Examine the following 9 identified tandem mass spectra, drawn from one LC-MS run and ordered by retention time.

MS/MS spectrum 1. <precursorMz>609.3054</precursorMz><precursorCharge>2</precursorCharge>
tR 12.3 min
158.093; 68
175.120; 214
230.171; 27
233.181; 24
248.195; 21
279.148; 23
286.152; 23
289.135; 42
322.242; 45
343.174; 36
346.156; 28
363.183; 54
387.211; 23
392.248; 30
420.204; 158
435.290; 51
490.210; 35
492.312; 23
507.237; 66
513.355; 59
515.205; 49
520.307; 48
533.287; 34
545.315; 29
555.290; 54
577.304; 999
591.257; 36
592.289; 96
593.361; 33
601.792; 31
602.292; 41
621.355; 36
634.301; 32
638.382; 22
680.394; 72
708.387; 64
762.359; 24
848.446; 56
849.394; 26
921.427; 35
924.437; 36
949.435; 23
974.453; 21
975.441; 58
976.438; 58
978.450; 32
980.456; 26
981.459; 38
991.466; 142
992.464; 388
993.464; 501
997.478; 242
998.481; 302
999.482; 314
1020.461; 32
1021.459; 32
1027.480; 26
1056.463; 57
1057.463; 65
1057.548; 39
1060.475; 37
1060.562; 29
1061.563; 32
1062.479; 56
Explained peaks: 175.12 [y1], 363.18 [y3], 392.25 [b1], 520.31 [b2], 621.36 [b3], 708.39 [b4], 158.09 [y1-NH3], 289.14 [y2-NH3], 346.16 [y3-NH3], 634.30 [y6-CH4SO], 762.36 [y7-CH4SO], 848.45 [b6-CH4SO], 492.31 [a2], 593.36 [a3], 680.39 [a4], 577.30 [precursor-CH4SO++]
Possible sequences:
1. (+304.21)-SQTSM(+15.99)GMR, probability 90%
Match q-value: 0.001 | Measured neutral mass: 1216.596 Da

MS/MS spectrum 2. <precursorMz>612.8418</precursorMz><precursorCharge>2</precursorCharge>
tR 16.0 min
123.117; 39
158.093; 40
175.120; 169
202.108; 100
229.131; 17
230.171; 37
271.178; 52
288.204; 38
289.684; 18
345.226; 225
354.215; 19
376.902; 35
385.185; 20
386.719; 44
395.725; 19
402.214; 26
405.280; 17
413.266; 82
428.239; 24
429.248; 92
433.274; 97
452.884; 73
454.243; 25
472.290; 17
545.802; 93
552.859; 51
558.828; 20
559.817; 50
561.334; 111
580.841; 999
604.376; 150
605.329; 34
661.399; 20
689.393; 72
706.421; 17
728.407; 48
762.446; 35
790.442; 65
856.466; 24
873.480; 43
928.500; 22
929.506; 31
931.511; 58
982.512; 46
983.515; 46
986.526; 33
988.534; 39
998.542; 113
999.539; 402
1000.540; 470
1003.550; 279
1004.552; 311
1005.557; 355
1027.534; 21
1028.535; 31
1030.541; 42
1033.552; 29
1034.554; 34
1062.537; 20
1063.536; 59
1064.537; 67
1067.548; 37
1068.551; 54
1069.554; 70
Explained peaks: 175.12 [y1], 288.20 [y2], 433.27 [b1], 561.33 [b2], 689.39 [b3], 790.44 [b4], 158.09 [y1-NH3], 271.18 [y2-NH3], 472.29 [y4-CH4SO], 728.41 [y6-CH4SO], 873.48 [b5-CH4SO], 405.28 [a1], 661.40 [a3], 762.45 [a4], 580.84 [precursor-CH4SO++]
Possible sequences:
1. (+304.21)-QQQTM(+15.99)LR, probability 90%
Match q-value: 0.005 | Measured neutral mass: 1223.669 Da

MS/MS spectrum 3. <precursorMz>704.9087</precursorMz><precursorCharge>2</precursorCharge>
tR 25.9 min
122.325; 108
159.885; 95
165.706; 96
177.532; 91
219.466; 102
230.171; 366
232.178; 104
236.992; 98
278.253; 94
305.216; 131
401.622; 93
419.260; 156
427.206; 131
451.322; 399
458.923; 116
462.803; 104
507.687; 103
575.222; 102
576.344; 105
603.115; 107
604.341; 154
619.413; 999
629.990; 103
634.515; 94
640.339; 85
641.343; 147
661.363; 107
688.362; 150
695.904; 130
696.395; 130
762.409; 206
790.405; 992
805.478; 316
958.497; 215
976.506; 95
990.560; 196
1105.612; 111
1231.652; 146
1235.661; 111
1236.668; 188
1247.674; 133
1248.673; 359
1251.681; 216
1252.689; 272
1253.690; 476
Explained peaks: 451.32 [y1], 619.41 [y3], 805.48 [y5], 990.56 [y7], 419.26 [b1], 604.34 [b3], 661.36 [b4], 790.41 [b5], 958.50 [b7], 576.34 [a3], 762.41 [a5], 695.90 [precursor-H2O++], 696.40 [precursor-NH3++], 305.22 [intact tag]
Possible sequences:
1. (+304.21)-NGQGEPAK(+304.21), probability 95%
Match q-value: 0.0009 | Measured neutral mass: 1407.803 Da

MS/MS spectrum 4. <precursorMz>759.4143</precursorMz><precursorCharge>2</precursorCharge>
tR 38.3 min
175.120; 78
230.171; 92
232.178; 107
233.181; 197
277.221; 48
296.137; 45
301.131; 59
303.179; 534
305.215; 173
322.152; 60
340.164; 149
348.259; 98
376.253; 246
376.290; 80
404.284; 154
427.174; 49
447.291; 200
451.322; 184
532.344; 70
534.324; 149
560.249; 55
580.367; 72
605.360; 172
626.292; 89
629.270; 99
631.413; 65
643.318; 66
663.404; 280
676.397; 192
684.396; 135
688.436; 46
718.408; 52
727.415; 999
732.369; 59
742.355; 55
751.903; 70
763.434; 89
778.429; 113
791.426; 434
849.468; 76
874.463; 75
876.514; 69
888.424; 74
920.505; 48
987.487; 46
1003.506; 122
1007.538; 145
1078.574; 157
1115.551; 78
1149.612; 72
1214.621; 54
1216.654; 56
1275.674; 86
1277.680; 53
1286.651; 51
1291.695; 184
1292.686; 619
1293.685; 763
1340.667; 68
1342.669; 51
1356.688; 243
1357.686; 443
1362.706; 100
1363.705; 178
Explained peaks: 451.32 [y1], 580.37 [y2], 376.25 [b1], 447.29 [b2], 534.32 [b3], 605.36 [b4], 676.40 [b5], 791.43 [b6], 663.40 [y3-CH4SO], 778.43 [y4-CH4SO], 849.47 [y5-CH4SO], 920.51 [y6-CH4SO], 1007.54 [y7-CH4SO], 1078.57 [y8-CH4SO], 874.46 [b7-CH4SO], 1003.51 [b8-CH4SO], 348.26 [a1], 763.43 [a6], 727.42 [precursor-CH4SO++], 305.22 [intact tag]
Possible sequences:
1. (+304.21)-AASAADM(+15.99)EK(+304.21), probability 99%
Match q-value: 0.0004 | Measured neutral mass: 1516.814 Da
Likely interfering peptide: (+304.21)-VQVGSTPQDQR (2+), giving 175.12 [y1], 303.18 [y2], 532.34 [b2], 631.41 [b3], 643.32 [y5], 688.44 [b4], 876.51 [b6], 888.42 [y8], 987.49 [y9], 1115.55 [y10], 1216.65 [b9]

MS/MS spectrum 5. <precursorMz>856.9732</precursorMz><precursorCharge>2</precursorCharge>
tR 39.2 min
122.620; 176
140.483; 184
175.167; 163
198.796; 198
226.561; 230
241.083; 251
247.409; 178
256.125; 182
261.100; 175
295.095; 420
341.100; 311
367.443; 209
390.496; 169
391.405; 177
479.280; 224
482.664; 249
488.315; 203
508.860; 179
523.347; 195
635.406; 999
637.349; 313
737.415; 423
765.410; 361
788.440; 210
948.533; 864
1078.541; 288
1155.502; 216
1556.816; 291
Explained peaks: 635.41 [y3], 948.53 [y6], 479.28 [b2], 637.35 [b4], 765.41 [b5], 1078.54 [b8], 737.42 [a5]
Possible sequences:
1. (+304.21)-SSASQPSEPSK(+304.21), probability 90%
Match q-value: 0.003 | Measured neutral mass: 1711.932 Da

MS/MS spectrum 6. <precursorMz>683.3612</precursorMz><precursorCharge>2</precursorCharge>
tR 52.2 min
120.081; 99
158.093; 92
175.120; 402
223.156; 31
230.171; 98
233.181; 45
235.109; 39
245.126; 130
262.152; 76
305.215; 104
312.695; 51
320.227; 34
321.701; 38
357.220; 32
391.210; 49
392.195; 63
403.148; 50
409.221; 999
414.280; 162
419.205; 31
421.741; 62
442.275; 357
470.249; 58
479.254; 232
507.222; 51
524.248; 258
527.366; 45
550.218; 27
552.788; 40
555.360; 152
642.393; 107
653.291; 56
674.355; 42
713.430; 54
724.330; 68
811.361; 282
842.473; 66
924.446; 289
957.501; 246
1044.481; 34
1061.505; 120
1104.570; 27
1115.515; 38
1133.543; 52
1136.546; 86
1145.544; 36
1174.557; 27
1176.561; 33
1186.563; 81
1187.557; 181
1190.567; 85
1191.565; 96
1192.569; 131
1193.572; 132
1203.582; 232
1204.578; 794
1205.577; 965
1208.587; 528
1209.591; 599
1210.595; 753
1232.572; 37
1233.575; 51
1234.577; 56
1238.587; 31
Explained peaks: 175.12 [y1], 262.15 [y2], 409.22 [y3], 524.25 [y4], 653.29 [y5], 724.33 [y6], 811.36 [y7], 924.45 [y8], 442.28 [b1], 555.36 [b2], 642.39 [b3], 713.43 [b4], 357.22 [b4++], 842.47 [b5], 421.74 [b5++], 957.50 [b6], 479.25 [b6++], 1104.57 [b7], 552.79 [b7++], 158.09 [y1-NH3], 245.13 [y2-NH3], 391.21 [y3-H2O], 392.20 [y3-NH3], 507.22 [y4-NH3], 470.25 [b6-H2O++], 414.28 [a1], 527.37 [a2], 674.36 [precursor-H2O++], 235.11 [internal-FS], 403.15 [internal-SAED], 120.08 [immonium F], 305.22 [intact tag]
Possible sequences:
1. (+304.21)-HLSAEDFSR, probability 99%
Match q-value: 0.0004 | Measured neutral mass: 1364.708 Da

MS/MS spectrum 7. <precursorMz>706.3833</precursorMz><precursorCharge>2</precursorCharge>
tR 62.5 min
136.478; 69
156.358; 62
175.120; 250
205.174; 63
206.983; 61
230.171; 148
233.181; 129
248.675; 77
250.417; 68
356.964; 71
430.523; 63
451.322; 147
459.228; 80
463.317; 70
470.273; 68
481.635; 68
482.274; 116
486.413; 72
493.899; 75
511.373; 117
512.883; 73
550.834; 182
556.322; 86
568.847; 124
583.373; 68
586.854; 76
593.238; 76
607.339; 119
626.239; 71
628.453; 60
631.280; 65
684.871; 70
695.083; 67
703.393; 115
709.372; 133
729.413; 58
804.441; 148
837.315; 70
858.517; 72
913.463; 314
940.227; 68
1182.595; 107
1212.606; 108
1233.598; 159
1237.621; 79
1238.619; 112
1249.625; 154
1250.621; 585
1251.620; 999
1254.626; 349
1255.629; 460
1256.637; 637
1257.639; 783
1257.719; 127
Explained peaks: 175.12 [y1], 556.32 [y6], 703.39 [y7], 804.44 [y8], 709.37 [b4], 913.46 [b6], 482.27 [y5-NH3]
Possible sequences:
1. (+304.21)-SSETFGPAGVR, probability 90%
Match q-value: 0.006 | Measured neutral mass: 1410.752 Da

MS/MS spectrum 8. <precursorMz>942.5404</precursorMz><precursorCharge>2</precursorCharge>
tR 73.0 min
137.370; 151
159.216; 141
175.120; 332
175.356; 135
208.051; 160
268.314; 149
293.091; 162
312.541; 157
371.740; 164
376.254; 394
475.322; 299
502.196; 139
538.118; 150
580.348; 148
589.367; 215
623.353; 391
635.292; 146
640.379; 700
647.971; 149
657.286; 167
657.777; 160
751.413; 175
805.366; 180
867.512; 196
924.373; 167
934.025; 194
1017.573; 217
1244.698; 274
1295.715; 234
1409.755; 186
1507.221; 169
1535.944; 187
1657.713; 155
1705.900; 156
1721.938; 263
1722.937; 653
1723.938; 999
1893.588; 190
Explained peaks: 175.12 [y1], 640.38 [y6], 867.51 [y8], 1295.72 [y12], 1409.76 [y13], 376.25 [b1], 475.32 [b2], 589.37 [b3], 1017.57 [b7], 1244.70 [b9], 623.35 [y6-NH3], 751.41 [y7-NH3], 934.03 [precursor-NH3++]
Possible sequences:
1. (+304.21)-AVNQQTAVQPPATVR, probability 90%
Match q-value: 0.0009 | Measured neutral mass: 1883.066 Da

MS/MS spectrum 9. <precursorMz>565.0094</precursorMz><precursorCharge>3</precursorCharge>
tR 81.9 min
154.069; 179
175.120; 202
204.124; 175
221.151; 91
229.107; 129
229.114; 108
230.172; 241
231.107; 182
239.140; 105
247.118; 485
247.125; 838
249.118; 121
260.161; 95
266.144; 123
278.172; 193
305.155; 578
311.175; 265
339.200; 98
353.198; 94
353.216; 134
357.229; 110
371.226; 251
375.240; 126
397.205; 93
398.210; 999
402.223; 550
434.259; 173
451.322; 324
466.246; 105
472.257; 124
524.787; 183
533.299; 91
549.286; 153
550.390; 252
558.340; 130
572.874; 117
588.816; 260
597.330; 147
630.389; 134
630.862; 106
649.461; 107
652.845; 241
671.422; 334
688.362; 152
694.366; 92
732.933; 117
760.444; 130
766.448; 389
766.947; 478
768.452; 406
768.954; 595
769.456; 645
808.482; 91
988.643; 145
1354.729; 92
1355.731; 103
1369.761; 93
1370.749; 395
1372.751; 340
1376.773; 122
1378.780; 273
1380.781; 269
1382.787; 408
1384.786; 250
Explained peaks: 451.32 [y1], 550.39 [y2], 649.46 [y3], 988.64 [y6], 572.87 [y7++], 630.39 [y8++], 434.26 [b1], 549.29 [b2], 353.20 [b3++], 466.25 [b5++], 688.36 [b3-NH3]
Possible sequences:
1. (+304.21)-EDRPELVVK(+304.21), probability 90%
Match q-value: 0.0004 | Measured neutral mass: 1692.006 Da

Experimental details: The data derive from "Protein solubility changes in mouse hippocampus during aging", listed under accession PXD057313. Taxonomy: Mus musculus. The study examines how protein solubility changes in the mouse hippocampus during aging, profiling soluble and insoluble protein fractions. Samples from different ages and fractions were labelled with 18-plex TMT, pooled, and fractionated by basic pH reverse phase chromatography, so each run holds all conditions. The protein sample was treated with trypsin for digestion. Acquisition details: instrument Orbitrap Exploris 480, fragmentation HCD.